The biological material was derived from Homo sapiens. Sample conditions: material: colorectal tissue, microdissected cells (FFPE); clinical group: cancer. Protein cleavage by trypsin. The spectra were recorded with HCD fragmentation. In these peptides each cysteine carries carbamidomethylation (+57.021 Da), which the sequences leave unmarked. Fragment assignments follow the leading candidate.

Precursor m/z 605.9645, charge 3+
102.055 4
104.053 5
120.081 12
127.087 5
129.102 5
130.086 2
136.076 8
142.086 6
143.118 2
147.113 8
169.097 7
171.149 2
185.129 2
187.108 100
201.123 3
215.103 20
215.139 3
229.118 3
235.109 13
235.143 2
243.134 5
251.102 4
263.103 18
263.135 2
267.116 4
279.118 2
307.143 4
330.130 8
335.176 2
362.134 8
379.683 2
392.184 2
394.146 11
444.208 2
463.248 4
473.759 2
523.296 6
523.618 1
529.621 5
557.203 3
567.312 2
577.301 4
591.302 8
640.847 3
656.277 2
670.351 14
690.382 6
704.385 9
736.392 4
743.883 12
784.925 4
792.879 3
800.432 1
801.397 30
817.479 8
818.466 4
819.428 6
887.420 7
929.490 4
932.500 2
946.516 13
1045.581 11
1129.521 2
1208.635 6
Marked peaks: 147.113 [y1], 307.143 [y2], 463.248 [y3], 591.302 [y4], 704.385 [y5], 817.479 [y6], 946.516 [y7], 473.759 [y7++], 1045.581 [y8], 523.296 [y8++], 1208.635 [y9], 670.351 [y10++], 743.883 [y11++], 801.397 [y12++], 215.103 [b2], 330.130 [b3], 129.102 [y1-H2O], 130.086 [y1-NH3], 800.432 [y6-NH3], 929.490 [y7-NH3], 792.879 [y12-NH3++], 187.108 [a2], 201.123 [int. VE-CO], 215.139 [int. EL-CO], 229.118 [int. VE], 235.109 [int. DF-CO], 243.134 [int. EL], 263.103 [int. DF], 279.118 [int. FM], 392.184 [int. YVE], 394.146 [int. DFM], 102.055 [imm(E)], 104.053 [imm(M)], 120.081 [imm(F)], 136.076 [imm(Y)]
Candidate: DVDFMYVELIQRCK
Confidence: 0.99
Molecular formula: C80H126N20O24S2; Protein match: DNA-dependent protein kinase catalytic subunit (PRKDC, P78527); Species: Homo sapiens; Neutral mass: 1814.872 Da; Order not fixed by the main ion series: D1-V2